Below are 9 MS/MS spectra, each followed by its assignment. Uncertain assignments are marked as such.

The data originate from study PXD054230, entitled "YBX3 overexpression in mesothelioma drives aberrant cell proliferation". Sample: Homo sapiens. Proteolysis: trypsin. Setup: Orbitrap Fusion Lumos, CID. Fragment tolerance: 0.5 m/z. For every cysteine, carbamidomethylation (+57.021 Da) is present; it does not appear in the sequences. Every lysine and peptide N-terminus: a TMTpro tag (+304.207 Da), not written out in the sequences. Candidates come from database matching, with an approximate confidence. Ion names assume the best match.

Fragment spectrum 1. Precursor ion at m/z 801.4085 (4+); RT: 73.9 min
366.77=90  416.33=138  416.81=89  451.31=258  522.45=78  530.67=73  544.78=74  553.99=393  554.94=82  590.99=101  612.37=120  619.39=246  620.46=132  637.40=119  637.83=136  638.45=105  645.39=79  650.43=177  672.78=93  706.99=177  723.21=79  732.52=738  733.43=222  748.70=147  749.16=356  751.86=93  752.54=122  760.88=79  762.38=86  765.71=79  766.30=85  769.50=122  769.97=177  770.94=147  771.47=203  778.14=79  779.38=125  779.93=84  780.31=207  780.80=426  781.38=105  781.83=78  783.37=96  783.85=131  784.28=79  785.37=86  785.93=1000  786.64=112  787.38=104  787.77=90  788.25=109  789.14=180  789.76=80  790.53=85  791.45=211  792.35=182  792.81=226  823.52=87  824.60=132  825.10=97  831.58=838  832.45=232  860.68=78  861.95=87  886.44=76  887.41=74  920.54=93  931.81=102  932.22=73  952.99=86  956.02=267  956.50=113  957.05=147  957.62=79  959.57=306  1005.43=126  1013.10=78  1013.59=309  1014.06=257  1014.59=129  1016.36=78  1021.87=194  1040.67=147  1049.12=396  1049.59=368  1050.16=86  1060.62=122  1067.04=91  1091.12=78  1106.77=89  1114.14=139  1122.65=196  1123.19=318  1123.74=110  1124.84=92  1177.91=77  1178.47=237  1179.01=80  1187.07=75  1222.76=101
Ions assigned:
mz,ion
451.31,y1+
645.39,y3+
956.02,y15++
1013.59,y16++
1049.12,y17++
1122.65,y18++
749.16,y18+++
619.39,b3+
732.52,b4+
831.58,b5+
959.57,b6+
553.99,b7++
620.46,b3+ iso1
733.43,b4+ iso1
832.45,b5+ iso1
Proposed peptide: ENALVQM(ox)ADGNQAQLAMSHLN(deam)GHK - likely, 75%

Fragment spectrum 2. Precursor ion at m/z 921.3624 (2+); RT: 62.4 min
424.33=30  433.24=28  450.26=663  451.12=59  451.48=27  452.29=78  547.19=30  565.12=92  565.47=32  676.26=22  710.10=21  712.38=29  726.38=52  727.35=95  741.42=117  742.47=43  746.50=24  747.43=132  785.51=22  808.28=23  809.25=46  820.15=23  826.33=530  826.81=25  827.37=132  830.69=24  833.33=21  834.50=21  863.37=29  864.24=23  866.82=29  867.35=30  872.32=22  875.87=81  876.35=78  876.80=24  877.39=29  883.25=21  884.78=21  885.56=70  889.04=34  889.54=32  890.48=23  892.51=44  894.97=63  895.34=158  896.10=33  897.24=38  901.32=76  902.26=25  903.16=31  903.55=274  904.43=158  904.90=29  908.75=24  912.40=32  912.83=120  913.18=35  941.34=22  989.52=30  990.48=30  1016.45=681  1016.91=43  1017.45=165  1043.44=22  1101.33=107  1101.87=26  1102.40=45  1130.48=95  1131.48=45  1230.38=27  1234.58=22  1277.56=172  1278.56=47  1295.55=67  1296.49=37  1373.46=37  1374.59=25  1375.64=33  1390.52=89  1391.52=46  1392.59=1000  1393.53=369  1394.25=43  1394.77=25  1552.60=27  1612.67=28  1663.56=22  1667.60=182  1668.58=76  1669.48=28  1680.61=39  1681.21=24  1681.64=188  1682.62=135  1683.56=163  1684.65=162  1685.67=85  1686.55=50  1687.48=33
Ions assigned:
mz,ion
450.26,y3+
565.12,y4+
712.38,y5+
826.33,y6+
941.34,y7+
1101.33,y8+
1230.38,y9+
1390.52,y10+
452.29,b1+
741.42,b3+
901.32,b4+
1016.45,b5+
1130.48,b6+
1277.56,b7+
1392.59,b8+
1552.60,b9+
1667.60,b10+
433.24,y3-NH3+
547.19,y4-H2O+
808.28,y6-H2O+
1373.46,y10-NH3+
1375.64,b8-NH3+
424.33,a1+
912.40,precursor-H2O++
451.12,y3+ iso1
742.47,b3+ iso1
902.26,b4+ iso1
1131.48,b6+ iso1
1278.56,b7+ iso1
1391.52,y10+ iso1
1393.53,b8+ iso1
1668.58,b10+ iso1
Proposed peptide: FCECDNFN(deam)CDR - confident, 99%
Modifications: deamidation on N8 | Intensity explained: 56% | Backbone bonds with an ion: 10 of 10

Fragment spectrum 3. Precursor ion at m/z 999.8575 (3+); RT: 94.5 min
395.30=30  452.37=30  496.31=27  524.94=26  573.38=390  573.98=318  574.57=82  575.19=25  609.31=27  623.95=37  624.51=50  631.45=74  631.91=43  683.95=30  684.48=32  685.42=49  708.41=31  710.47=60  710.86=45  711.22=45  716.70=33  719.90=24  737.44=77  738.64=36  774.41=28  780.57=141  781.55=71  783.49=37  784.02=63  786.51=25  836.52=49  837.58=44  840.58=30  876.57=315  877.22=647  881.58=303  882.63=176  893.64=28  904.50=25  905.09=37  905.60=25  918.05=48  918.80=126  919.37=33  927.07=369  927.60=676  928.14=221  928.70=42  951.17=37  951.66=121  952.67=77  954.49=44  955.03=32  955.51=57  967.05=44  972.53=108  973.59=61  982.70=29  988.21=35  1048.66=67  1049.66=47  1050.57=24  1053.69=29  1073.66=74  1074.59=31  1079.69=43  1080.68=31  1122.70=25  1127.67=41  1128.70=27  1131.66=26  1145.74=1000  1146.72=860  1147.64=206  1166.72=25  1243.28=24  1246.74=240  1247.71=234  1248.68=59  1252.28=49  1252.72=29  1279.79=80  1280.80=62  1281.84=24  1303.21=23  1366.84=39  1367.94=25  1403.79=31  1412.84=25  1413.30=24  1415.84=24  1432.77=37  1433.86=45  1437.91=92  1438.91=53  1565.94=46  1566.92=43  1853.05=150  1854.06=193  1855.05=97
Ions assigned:
mz,ion
395.30,y3+
496.31,y4+
737.44,y6+
836.52,y7+
951.66,y8+
1048.66,y9+
1145.74,y10+
573.38,y10++
1246.74,y11+
623.95,y11++
1432.77,y12+
452.37,b1+
780.57,b4+
881.58,b5+
1079.69,b7+
1166.72,b8+
1279.79,b9+
1366.84,b10+
1437.91,b11+
1565.94,b12+
783.49,b12++
876.57,b13++
1853.05,b14+
927.07,b14++
1127.67,y10-H2O+
738.64,y6+ iso1
781.55,b4+ iso1
882.63,b5+ iso1
952.67,y8+ iso1
1049.66,y9+ iso1
1080.68,b7+ iso1
1146.72,y10+ iso1
1247.71,y11+ iso1
1280.80,b9+ iso1
1367.94,b10+ iso1
1438.91,b11+ iso1
1566.92,b12+ iso1
1854.06,b14+ iso1
Proposed peptide: FTQVTPTSLSAQWTPPN(deam)VQLTGYR - probable, 95%
Modifications: deamidation on N17 | Intensity explained: 56% | Backbone bonds with an ion: 17 of 23

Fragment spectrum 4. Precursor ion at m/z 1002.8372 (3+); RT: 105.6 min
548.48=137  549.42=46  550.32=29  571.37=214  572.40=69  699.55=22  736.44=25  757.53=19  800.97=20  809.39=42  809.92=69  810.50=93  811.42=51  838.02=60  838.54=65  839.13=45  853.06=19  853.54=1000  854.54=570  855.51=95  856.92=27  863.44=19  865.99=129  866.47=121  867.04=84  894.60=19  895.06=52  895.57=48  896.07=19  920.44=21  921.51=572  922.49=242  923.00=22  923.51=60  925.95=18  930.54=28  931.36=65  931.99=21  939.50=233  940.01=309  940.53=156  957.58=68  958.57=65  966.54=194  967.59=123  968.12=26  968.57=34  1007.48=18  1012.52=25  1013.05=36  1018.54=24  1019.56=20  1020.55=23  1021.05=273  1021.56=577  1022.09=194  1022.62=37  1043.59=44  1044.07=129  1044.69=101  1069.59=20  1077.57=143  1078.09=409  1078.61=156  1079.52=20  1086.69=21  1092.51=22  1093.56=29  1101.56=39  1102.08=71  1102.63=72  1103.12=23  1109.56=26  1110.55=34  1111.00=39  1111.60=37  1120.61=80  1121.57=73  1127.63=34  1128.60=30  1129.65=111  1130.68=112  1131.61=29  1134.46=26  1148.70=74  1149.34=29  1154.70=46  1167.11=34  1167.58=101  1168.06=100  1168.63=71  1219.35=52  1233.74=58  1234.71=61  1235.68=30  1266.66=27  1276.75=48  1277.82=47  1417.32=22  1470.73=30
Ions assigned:
mz,ion
571.37,y5+
853.54,y8+
966.54,y9+
1129.65,y10+
1276.75,y11+
1043.59,y18++
921.51,b6+
1018.54,b7+
1470.73,b11+
809.39,b12++
865.99,b13++
939.50,b14++
1021.05,b15++
1077.57,b16++
1111.60,y10-H2O+
572.40,y5+ iso1
854.54,y8+ iso1
922.49,b6+ iso1
967.59,y9+ iso1
1277.82,y11+ iso1
Proposed peptide: CLGN(deam)GNPPPEEFLFYLPGQPEGIR - possible, 60% / CLGNGN(deam)PPPEEFLFYLPGQPEGIR - unlikely, 20%

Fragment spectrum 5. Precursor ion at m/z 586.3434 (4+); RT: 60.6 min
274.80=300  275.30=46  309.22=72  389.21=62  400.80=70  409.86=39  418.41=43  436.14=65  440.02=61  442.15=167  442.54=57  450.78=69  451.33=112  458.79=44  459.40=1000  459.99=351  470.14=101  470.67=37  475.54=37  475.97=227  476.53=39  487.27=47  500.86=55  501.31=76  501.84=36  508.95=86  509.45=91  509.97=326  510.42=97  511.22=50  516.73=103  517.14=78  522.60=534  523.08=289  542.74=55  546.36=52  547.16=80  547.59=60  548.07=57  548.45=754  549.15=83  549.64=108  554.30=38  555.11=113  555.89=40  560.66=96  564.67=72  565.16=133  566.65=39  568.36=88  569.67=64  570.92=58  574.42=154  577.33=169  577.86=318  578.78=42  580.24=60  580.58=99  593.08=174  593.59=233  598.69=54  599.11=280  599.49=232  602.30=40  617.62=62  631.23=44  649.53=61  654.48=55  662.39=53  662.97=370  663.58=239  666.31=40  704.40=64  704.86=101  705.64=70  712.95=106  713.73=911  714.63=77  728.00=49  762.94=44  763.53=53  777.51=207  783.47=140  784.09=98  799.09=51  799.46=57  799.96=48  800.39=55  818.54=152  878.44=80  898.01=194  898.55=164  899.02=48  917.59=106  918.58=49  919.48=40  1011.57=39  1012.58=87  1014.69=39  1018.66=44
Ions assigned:
mz,ion
451.33,y1+
548.45,y2+
274.80,y2++
777.51,y4+
662.97,y6++
713.73,y7++
418.41,b1+
546.36,b2+
818.54,b5+
917.59,b6+
459.40,b6++
1018.66,b7+
509.97,b7++
783.47,b9++
898.01,b11++
599.49,b3-H2O+
918.58,b6+ iso1
Proposed peptide: LQASNVTN(deam)KNDPK - probable, 95%
Modifications: deamidation on N8 | Intensity explained: 39% | Backbone bonds with an ion: 8 of 12

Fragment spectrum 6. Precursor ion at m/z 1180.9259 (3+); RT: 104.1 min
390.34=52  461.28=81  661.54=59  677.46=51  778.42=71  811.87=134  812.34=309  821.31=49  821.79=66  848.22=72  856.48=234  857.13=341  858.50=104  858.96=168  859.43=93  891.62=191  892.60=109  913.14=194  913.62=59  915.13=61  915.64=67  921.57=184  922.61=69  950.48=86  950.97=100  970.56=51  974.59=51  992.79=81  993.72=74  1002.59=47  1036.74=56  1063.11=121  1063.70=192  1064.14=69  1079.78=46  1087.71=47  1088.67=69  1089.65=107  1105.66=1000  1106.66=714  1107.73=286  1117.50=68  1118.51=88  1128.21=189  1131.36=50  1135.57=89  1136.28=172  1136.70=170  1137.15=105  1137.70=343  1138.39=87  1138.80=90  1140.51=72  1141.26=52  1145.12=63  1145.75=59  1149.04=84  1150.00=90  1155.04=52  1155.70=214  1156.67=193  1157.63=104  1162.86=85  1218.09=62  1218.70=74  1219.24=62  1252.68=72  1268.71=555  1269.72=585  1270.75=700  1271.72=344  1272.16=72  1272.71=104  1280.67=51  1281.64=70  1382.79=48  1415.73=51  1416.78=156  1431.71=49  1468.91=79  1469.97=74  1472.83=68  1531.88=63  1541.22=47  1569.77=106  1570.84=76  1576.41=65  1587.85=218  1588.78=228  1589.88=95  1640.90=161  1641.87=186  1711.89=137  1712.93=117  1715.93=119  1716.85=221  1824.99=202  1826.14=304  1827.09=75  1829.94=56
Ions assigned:
mz,ion
461.28,y4+
661.54,y6+
921.57,y8+
1105.66,y10+
1268.71,y11+
1415.73,y12+
1472.83,y13+
1587.85,y14+
1715.93,y15+
858.50,y15++
915.13,y16++
950.48,y17++
1036.74,y19++
1135.57,y21++
677.46,b4+
778.42,b5+
891.62,b6+
992.79,b7+
1155.70,b8+
1270.75,b9+
1468.91,b11+
1640.90,b13+
1711.89,b14+
1824.99,b15+
913.14,b15++
1063.11,b18++
1136.70,b19++
1218.09,b20++
1088.67,y10-NH3+
974.59,b7-H2O+
1137.70,b8-H2O+
1252.68,b9-H2O+
1569.77,y14-H2O+ or b12+
892.60,b6+ iso1
922.61,y8+ iso1
1106.66,y10+ iso1
1156.67,b8+ iso1
1271.72,b9+ iso1
1469.97,b11+ iso1
1588.78,y14+ iso1
1641.87,b13+ iso1
1712.93,b14+ iso1
Proposed peptide: LAGMTLTYDPTTAAIQN(deam)GFYPSPYSIATNR selected as M+1 - probable, 90%
Modifications: deamidation on N17 | Intensity explained: 55% | Backbone bonds with an ion: 18 of 29

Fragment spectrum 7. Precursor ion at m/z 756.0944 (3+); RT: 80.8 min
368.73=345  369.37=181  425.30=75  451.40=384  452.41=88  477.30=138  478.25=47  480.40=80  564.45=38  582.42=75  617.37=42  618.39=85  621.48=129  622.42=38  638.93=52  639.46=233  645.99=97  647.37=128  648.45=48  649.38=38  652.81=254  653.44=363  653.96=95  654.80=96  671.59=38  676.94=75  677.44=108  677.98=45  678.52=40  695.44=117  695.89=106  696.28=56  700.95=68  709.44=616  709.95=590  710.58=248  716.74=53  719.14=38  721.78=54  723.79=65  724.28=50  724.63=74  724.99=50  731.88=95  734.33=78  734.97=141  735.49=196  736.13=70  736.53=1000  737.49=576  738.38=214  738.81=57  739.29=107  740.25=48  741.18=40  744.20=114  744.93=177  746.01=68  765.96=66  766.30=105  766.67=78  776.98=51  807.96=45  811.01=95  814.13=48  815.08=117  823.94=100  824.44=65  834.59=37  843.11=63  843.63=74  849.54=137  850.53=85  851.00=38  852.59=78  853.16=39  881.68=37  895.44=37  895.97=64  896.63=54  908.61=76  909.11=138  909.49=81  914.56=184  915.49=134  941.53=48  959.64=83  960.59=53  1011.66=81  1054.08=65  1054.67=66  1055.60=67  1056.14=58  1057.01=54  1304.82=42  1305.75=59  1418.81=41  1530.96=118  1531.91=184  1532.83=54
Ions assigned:
mz,ion
451.40,y1+
582.42,y2+
639.46,y3+
736.53,y4+
368.73,y4++
849.54,y5+
425.30,y5++
676.94,y10++
477.30,b2+
647.37,b4+
914.56,b7+
1011.66,b8+
1304.82,b11+
652.81,b11++
709.44,b12++
1530.96,b13+
766.30,b13++
843.11,b15++
908.61,b16++
564.45,y2-H2O+
621.48,y3-H2O+
452.41,y1+ iso1
478.25,b2+ iso1
648.45,b4+ iso1
737.49,y4+ iso1
850.53,y5+ iso1
915.49,b7+ iso1
Proposed peptide: GDP(ox)GPP(ox)GPPPVILPGMK - likely, 70%

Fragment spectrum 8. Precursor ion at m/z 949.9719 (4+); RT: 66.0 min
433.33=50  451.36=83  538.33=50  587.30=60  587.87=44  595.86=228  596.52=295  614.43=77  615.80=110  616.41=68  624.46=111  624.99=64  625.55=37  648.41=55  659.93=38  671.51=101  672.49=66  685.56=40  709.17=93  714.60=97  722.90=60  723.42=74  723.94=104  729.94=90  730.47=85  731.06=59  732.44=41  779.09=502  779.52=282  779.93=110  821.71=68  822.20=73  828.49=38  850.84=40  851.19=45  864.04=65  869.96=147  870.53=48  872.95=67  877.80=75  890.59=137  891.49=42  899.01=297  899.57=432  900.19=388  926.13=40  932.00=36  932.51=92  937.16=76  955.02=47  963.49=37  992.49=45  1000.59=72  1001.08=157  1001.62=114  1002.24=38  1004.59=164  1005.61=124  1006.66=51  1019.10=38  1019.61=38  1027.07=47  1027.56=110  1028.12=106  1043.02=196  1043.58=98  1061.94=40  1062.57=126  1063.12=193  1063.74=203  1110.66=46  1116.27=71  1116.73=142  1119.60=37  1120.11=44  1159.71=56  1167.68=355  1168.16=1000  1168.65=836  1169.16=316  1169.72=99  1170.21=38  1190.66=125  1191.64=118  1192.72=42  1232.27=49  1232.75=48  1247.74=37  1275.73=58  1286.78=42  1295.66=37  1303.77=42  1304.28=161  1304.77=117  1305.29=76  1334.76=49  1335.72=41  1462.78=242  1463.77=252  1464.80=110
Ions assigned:
mz,ion
451.36,y1+
614.43,y2+
671.51,y3+
1005.61,y6+
729.94,y11++
899.01,y14++
1027.07,y16++
1062.57,y17++
1167.68,y19++
779.09,y19+++
1303.77,y22++
648.41,b3+
890.59,b5+
1004.59,b6+
1190.66,b7+
595.86,b7++
1247.74,b8+
1334.76,b9+
1462.78,b10+
1000.59,b15++
891.49,b5+ iso1
1006.66,y6+ iso1
1191.64,b7+ iso1
1335.72,b9+ iso1
1463.77,b10+ iso1
Proposed peptide: QTNNQNWGSQPIAQQPLQGGDHSGNYGYK selected as M+1 - possible, 50% / QTNNQNWGSQPIAQQPLQGGDHSGN(deam)YGYK - unlikely, 20% / QTNNQNWGSQ(deam)PIAQQPLQGGDHSGNYGYK - unlikely, 10%

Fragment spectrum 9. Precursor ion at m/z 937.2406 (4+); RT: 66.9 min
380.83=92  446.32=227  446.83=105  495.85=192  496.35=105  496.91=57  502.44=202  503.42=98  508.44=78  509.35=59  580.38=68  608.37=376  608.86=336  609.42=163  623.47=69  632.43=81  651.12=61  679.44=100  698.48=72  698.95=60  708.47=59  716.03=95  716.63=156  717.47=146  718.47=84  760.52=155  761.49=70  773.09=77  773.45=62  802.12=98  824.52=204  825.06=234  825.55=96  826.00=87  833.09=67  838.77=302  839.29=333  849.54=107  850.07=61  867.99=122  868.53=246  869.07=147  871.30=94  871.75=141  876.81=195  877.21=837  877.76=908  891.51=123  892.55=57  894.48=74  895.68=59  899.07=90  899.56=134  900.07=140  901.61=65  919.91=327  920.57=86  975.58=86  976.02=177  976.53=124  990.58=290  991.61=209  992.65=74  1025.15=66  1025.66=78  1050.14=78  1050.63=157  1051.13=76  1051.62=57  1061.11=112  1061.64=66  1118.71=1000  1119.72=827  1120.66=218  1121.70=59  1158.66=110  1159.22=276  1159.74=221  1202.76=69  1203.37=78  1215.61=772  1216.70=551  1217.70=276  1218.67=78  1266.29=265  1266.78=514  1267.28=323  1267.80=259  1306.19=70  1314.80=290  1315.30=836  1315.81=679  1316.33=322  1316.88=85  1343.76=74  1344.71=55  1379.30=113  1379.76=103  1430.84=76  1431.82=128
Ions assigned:
mz,ion
508.44,y2+
623.47,y3+
901.61,y5+
1061.64,y6+
1215.61,y8+
824.52,y9++
867.99,y10++
975.58,y12++
1025.15,y13++
1158.66,y16++
802.12,y17+++
877.21,y19+++
919.91,y20+++
632.43,b3+
760.52,b4+
891.51,b5+
990.58,b6+
1343.76,b9+
1430.84,b10+
849.54,b13++
899.07,b14++
1050.14,b17++
608.37,y8++ or b8++
1118.71,b7+ or y7+
1266.29,y18++ or b18++
1314.80,y19++ or b19++
761.49,b4+ iso1
892.55,b5+ iso1
991.61,b6+ iso1
1216.70,y8+ iso1
1344.71,b9+ iso1
Proposed peptide: QAQQMVQPQSPVAVSQSKPGCYDN(deam)GK - probable, 95%
Modifications: deamidation on N24 | Intensity explained: 35% | Backbone bonds with an ion: 16 of 25